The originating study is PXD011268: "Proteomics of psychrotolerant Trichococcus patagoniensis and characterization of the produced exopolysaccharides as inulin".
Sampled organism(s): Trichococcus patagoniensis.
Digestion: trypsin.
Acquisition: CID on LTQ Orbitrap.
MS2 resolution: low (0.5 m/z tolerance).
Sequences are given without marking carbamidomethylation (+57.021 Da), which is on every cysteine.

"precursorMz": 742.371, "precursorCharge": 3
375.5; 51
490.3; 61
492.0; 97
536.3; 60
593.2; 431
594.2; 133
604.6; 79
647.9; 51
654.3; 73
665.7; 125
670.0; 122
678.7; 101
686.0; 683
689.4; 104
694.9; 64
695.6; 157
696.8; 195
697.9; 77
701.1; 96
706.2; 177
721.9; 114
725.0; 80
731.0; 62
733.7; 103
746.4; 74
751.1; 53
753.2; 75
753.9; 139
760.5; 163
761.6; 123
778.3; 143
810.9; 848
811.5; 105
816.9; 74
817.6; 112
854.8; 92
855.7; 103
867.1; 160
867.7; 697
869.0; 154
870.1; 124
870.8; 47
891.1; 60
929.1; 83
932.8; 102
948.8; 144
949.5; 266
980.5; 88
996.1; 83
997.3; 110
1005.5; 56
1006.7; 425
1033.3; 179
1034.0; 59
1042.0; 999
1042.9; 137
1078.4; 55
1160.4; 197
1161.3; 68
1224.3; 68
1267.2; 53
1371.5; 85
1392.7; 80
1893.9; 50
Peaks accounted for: none
Assignment: unidentified